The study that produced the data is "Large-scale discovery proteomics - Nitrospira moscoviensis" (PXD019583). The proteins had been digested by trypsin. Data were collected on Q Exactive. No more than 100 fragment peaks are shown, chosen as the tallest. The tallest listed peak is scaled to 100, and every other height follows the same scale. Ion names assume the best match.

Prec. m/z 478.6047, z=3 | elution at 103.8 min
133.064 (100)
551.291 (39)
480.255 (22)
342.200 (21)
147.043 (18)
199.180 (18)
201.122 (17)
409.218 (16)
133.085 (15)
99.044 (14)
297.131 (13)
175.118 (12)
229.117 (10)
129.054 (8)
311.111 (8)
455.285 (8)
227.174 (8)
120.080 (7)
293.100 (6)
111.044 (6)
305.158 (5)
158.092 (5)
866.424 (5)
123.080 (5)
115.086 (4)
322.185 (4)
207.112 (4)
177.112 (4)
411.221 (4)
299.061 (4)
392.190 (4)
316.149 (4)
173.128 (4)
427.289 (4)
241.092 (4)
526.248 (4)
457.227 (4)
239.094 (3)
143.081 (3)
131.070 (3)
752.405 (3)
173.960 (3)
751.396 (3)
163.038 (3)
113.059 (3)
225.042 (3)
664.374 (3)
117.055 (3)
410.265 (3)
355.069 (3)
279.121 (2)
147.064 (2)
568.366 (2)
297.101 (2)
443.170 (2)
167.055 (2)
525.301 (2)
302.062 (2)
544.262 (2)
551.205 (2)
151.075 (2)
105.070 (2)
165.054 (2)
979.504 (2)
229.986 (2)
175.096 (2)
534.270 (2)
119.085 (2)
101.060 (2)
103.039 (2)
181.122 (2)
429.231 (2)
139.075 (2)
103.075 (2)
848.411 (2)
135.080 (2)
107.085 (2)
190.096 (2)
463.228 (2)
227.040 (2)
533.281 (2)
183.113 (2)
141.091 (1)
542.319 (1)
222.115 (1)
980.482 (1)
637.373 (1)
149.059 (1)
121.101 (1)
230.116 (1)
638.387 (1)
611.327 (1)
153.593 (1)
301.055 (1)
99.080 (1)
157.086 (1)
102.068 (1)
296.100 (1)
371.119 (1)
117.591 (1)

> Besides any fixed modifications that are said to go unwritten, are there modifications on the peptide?
No, none.

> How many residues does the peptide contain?
13 amino acid residues.

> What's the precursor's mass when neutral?
Subtract 1.00728 from the m/z and multiply the result by 3: 1432.792 Da.

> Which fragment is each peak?
175.118 y1 +R; 322.185 y2 +F; 409.218 y3 +S; 480.255 y4 +A; 551.291 y5 +A; 664.374 y6 +L; 751.396 y7 +S; 866.424 y8 +D; 979.504 y9 +L; 227.174 b2 +LI; 342.200 b3 +D; 455.285 b4 +L; 568.366 b5 +L; 158.092 y1-17; 305.158 y2-17; 392.190 y3-17; 463.228 y4-17; 533.281 y5-18; 534.270 y5-17; 848.411 y8-18; 752.405 b7-18; 199.180 a2; 427.289 a4; 316.149 LDS internal; 429.231 LLDS internal; 457.227 DLLD internal; 120.080 F immonium

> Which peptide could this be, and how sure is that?
LIDLLDSLAASFR
ID confidence: 0.99

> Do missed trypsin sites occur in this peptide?
None were missed.